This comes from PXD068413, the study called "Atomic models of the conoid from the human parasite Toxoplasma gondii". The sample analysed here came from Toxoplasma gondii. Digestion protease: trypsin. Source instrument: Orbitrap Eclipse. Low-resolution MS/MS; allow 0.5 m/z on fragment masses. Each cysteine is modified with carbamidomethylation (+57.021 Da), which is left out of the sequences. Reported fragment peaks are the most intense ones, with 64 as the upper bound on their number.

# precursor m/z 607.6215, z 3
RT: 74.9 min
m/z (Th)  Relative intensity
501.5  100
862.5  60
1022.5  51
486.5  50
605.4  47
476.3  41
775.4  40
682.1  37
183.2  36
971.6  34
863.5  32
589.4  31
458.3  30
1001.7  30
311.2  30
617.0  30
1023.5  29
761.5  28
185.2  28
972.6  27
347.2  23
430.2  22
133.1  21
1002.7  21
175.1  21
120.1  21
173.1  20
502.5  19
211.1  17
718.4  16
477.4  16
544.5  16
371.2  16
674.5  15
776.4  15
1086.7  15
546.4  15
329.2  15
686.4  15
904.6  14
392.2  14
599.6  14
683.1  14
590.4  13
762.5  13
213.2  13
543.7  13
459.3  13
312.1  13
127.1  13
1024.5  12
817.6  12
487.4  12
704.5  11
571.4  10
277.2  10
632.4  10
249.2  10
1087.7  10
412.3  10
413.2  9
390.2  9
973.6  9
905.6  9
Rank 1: EAQFLPICSGLEEGDR (0.99)
Elemental formula: C77H121N21O28S
Precursor error: +0.9 ppm
Bond coverage: 10 of 15
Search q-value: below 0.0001
Protein: PDI family protein (TGME49_232410, A0A125YMM3)
Protein positions: 179-194
Taxon: Toxoplasma gondii
Neutral mass: 1819.843 Da
Residues the ladder does not order: E1-Q3, F4-L5, G14-D15
Peak identities: 120.1: Imm-F | 173.1: a2 | 175.1: y1 | 183.2: b2-18 | 311.2: b3-18 | 329.2: b3 | 347.2: y3 | 458.3: b4-18 or y4-18 | 476.3: y4 or b4 | 571.4: b5-18 | 589.4: b5 | 590.4: b5 13C | 605.4: y5 | 617.0: y11^2 | 686.4: b6 | 718.4: y6 | 775.4: y7 | 776.4: y7 13C | 862.5: y8 | 863.5: y8 13C | 1022.5: y9 | 1023.5: y9 13C